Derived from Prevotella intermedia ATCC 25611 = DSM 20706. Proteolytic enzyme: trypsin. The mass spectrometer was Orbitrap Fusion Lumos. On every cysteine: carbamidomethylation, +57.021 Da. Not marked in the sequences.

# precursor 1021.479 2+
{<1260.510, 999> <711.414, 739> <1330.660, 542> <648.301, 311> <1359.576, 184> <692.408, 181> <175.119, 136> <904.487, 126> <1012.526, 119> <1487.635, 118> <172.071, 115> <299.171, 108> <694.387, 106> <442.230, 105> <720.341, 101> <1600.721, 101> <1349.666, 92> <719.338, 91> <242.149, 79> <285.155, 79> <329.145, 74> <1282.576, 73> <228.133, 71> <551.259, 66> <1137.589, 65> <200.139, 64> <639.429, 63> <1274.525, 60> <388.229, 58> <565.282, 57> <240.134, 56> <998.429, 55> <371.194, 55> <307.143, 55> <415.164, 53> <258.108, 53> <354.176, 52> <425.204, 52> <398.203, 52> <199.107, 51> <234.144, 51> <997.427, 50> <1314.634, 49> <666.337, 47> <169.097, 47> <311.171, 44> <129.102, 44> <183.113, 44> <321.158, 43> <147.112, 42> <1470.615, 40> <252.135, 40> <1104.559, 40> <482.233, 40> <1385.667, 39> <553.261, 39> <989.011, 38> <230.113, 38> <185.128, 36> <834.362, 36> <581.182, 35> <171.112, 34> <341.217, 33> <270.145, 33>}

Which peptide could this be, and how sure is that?
IANE[+14.0157]LQVPCYCYEAAAR
Certainty: 90%

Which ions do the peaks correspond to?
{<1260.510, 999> [y10] <711.414, 739> [n/a] <1330.660, 542> [n/a] <648.301, 311> [n/a] <1359.576, 184> [y11] <692.408, 181> [n/a] <175.119, 136> [y1] <904.487, 126> [n/a] <1012.526, 119> [n/a] <1487.635, 118> [y12] <172.071, 115> [n/a] <299.171, 108> [b3] <694.387, 106> [n/a] <442.230, 105> [b4] <720.341, 101> [n/a] <1600.721, 101> [y13] <1349.666, 92> [n/a] <719.338, 91> [n/a] <242.149, 79> [n/a] <285.155, 79> [n/a] <329.145, 74> [int ANE[+14.0157]] <1282.576, 73> [n/a] <228.133, 71> [n/a] <551.259, 66> [n/a] <1137.589, 65> [n/a] <200.139, 64> [n/a] <639.429, 63> [n/a] <1274.525, 60> [n/a] <388.229, 58> [y4] <565.282, 57> [n/a] <240.134, 56> [n/a] <998.429, 55> [n/a] <371.194, 55> [int NE[+14.0157]L] <307.143, 55> [n/a] <415.164, 53> [n/a] <258.108, 53> [n/a] <354.176, 52> [n/a] <425.204, 52> [b4-NH3] <398.203, 52> [n/a] <199.107, 51> [n/a] <234.144, 51> [n/a] <997.427, 50> [n/a] <1314.634, 49> [n/a] <666.337, 47> [n/a] <169.097, 47> [n/a] <311.171, 44> [n/a] <129.102, 44> [n/a] <183.113, 44> [n/a] <321.158, 43> [n/a] <147.112, 42> [n/a] <1470.615, 40> [y12-NH3] <252.135, 40> [n/a] <1104.559, 40> [n/a] <482.233, 40> [n/a] <1385.667, 39> [n/a] <553.261, 39> [n/a] <989.011, 38> [n/a] <230.113, 38> [n/a] <185.128, 36> [b2] <834.362, 36> [n/a] <581.182, 35> [int PCYC] <171.112, 34> [n/a] <341.217, 33> [int LQV] <270.145, 33> [n/a]}

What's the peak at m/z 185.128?
Peak m/z 185.128 -> b2: the first 2 residues (IA), charge 1+.

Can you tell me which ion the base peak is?
m/z 1260.510 represents y10, namely the last 10 residues (PCYCYEAAAR), charge 1+.